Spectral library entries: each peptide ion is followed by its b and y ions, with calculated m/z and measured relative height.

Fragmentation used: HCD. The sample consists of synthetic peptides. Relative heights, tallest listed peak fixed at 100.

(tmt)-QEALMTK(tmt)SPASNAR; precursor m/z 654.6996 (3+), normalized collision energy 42
175.119 [100] <y1>;
246.156 [17] <y2>;
358.229 [73] <b1>;
360.199 [11] <y3>;
447.231 [17] <y4>;
487.271 [95] <b2>;
518.268 [8] <y5>;
530.309 [22] <y8 2+>;
558.308 [85] <b3>;
580.833 [12] <y9 2+>;
615.321 [57] <y6>;
630.873 [29] <b7 2+>;
646.353 [16] <y10 2+>;
671.393 [67] <b4>;
674.389 [26] <b8 2+>;
702.353 [42] <y7>;
702.895 [9] <y11 2+>;
738.414 [13] <y12 2+>;
758.434 [11] <b10 2+>;
801.950 [6] <b11 2+>;
802.433 [32] <b5>;
802.935 [14] <y13 2+>;
858.971 [9] <b12 2+>;
894.490 [12] <b13 2+>;
903.481 [59] <b6>;
1059.611 [5] <y8>;
1160.658 [10] <y9>;
1291.699 [9] <y10>

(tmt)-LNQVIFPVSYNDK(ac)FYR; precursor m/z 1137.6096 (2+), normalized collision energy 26
175.119 [17] <y1>;
338.182 [5] <y2>;
343.254 [45] <b1>;
457.297 [26] <b2>;
485.251 [5] <y3>;
585.356 [49] <b3>;
655.356 [68] <y4>;
684.424 [89] <b4>;
770.383 [3] <y5>;
797.508 [100] <b5>;
884.426 [3] <y6>;
944.577 [78] <b6>;
1041.629 [2] <b7>;
1134.521 [10] <y8>;
1140.698 [12] <b8>;
1227.730 [2] <b9>;
1233.590 [3] <y9>;
1330.643 [39] <y10>;
1477.711 [20] <y11>;
1590.795 [10] <y12>;
1689.864 [2] <y13>;
1931.965 [2] <y15>

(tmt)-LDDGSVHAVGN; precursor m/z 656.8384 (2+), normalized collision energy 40
133.061 [4] <y1>;
190.082 [7] <y2>;
289.151 [1] <y3>;
343.254 [5] <b1>;
458.281 [10] <b2>;
477.248 [52] <b7 2+>;
497.247 [3] <y5>;
512.767 [11] <b8 2+>;
573.308 [21] <b3>;
630.330 [9] <b4>;
717.362 [74] <b5>;
816.430 [100] <b6>;
953.489 [1] <b7>

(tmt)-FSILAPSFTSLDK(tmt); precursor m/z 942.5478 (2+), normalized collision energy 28
376.276 [46] <y1>;
377.239 [16] <b1>;
464.271 [14] <b2>;
491.303 [6] <y2>;
562.313 [5] <y8 2+>;
577.355 [30] <b3>;
597.832 [3] <y9 2+>;
604.387 [4] <y3>;
690.439 [54] <b4>;
761.476 [100] <b5>;
792.466 [7] <y5>;
858.529 [1] <b6>;
939.535 [8] <y6>;
945.561 [4] <b7>;
1026.567 [4] <y7>;
1092.629 [4] <b8>;
1123.620 [90] <y8>;
1193.677 [3] <b9>;
1194.657 [33] <y9>;
1307.741 [17] <y10>;
1393.793 [2] <b11>;
1420.825 [4] <y11>;
1507.857 [7] <y12>;
1508.820 [14] <b12>

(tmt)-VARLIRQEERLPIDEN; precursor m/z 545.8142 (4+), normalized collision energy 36
133.061 [75] <y1>;
278.692 [22] <b3 2+>;
313.554 [12] <b6 3+>;
329.239 [3] <b1>;
391.776 [3] <b5 2+>;
399.254 [12] <b8 3+>;
400.276 [6] <b2>;
442.268 [9] <b9 3+>;
469.827 [6] <b6 2+>;
494.302 [31] <b10 3+>;
531.997 [6] <b11 3+>;
564.347 [12] <b12 3+>;
587.267 [6] <y5>;
602.042 [12] <b13 3+>;
640.384 [100] <b14 3+>;
662.899 [3] <b9 2+>;
683.399 [25] <b15 3+>

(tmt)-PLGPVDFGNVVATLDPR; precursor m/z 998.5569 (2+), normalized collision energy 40
175.119 [21] <y1>;
272.172 [100] <y2>;
327.223 [1] <b1>;
440.307 [9] <b2>;
497.328 [8] <b3>;
693.450 [3] <b5>;
808.477 [11] <b6>;
955.545 [1] <b7>;
1012.567 [1] <b8>;
1126.609 [4] <b9>;
1188.637 [1] <y11>;
1225.678 [2] <b10>;
1324.746 [1] <b11>

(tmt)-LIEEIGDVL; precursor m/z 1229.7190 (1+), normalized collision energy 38
343.254 [100] <b1>;
456.338 [48] <b2>;
585.381 [68] <b3>;
714.424 [86] <b4>;
827.508 [12] <b5>;
884.529 [6] <b6>;
999.556 [34] <b7>;
1098.624 [2] <b8>

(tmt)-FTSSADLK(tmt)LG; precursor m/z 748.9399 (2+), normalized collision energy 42
377.239 [47] <b1>;
478.286 [20] <b2>;
546.381 [25] <y3>;
565.318 [13] <b3>;
652.350 [18] <b4>;
654.882 [20] <b8 2+>;
659.465 [55] <y4>;
711.424 [4] <b9 2+>;
723.387 [14] <b5>;
774.492 [11] <y5>;
838.414 [100] <b6>;
845.529 [4] <y6>;
951.498 [19] <b7>;
1019.593 [9] <y8>;
1120.641 [14] <y9>

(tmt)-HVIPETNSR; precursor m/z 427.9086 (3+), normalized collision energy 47
175.119 [17] <y1>;
184.118 [5] <b1 2+>;
262.151 [5] <y2>;
352.172 [1] <y6 2+>;
367.229 [100] <b1>;
376.194 [2] <y3>;
466.298 [21] <b2>;
477.242 [13] <y4>;
606.284 [11] <y5>;
703.337 [8] <y6>

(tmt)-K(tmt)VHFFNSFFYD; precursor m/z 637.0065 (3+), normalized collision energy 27
134.045 [2] <y1>;
297.108 [40] <y2>;
412.281 [2] <b3 2+>;
444.177 [3] <y3>;
485.816 [3] <b4 2+>;
559.350 [3] <b5 2+>;
616.371 [10] <b6 2+>;
659.887 [29] <b7 2+>;
733.421 [93] <b8 2+>;
806.956 [100] <b9 2+>;
888.487 [3] <b10 2+>

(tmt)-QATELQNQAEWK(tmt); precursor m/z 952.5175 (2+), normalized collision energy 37
358.229 [90] <b1>;
376.276 [73] <y1>;
429.266 [49] <b2>;
530.314 [39] <b3>;
562.355 [90] <y2>;
659.356 [100] <b4>;
691.398 [37] <y3>;
762.435 [37] <y4>;
772.440 [51] <b5>;
890.493 [18] <y5>;
900.499 [39] <b6>;
1004.536 [30] <y6>;
1014.542 [28] <b7>;
1132.595 [18] <y7>;
1142.600 [25] <b8>;
1213.637 [17] <b9>;
1245.679 [15] <y8>;
1342.680 [19] <b10>;
1374.721 [8] <y9>;
1475.769 [8] <y10>;
1528.759 [5] <b11>;
1546.806 [11] <y11>